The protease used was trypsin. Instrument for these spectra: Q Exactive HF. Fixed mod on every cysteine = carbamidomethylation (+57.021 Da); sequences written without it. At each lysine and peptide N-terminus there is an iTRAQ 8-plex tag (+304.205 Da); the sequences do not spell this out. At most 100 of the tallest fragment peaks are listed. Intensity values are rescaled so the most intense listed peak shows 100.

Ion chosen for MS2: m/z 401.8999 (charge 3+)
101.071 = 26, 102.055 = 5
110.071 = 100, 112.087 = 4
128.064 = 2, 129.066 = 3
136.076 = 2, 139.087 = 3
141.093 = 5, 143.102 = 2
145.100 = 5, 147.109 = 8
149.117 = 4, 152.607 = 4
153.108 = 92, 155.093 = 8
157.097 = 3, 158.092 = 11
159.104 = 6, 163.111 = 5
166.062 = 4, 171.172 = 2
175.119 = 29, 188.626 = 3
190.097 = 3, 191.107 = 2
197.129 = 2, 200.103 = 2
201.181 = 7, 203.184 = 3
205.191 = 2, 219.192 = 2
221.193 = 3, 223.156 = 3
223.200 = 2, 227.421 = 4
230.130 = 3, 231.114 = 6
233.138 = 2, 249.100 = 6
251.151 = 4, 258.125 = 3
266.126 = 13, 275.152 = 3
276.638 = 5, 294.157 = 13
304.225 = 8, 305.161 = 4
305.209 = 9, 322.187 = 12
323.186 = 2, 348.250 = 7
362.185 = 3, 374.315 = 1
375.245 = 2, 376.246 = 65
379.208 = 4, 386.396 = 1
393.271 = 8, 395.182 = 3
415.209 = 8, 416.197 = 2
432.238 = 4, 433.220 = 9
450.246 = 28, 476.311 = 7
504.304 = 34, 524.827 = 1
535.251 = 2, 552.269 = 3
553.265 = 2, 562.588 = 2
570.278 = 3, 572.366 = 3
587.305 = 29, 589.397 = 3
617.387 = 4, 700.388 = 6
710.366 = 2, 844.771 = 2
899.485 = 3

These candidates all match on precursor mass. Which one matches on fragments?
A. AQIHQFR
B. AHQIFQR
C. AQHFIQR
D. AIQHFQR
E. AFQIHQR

Option: A; peptide: AQIHQFR. For the b and y ions, the match counts are 9 for A, 3 for B, 4 for C, 6 for D and 2 for E.

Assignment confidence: 99%
Fragment matches: imm(Q) 101.071; imm(H) 110.071; imm(R-NH3) 112.087; y1-NH3 158.092; y1 175.119; int IH-CO 223.156; int IH 251.151; int HQ 266.126; y4++ 294.157; y2-NH3 305.161; y2 322.187; a1 348.250; b1 376.246; int QIH 379.208; y3-H2O 432.238; y3-NH3 433.220; y3 450.246; a2 476.311; b2 504.304; y4-NH3 570.278; y4 587.305; a3 589.397; b3 617.387; y5 700.388